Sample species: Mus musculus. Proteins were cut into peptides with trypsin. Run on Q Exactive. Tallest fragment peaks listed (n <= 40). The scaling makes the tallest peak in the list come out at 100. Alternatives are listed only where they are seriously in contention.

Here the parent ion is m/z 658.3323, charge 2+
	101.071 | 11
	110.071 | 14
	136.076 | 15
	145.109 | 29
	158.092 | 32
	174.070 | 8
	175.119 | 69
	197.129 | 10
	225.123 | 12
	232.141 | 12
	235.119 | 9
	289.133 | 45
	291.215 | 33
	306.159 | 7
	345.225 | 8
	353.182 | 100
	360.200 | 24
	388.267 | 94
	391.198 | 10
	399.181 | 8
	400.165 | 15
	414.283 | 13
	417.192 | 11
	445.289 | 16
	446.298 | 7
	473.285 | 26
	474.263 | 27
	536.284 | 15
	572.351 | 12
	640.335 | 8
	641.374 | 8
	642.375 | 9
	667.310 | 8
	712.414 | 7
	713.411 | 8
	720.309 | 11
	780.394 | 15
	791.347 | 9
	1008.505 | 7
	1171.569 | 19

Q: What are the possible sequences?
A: [iTRAQ4plex]-YLDIHSMHR
Match confidence: high

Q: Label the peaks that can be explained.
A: imm(H) 110.07, imm(Y) 136.08, cleaved tag 145.11, y1-NH3 158.09, y1 175.12, b3 536.28, y5 667.31, y6 780.39, y8 1008.51

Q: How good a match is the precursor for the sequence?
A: The computed m/z is 658.3385; the error is therefore -9.4 ppm.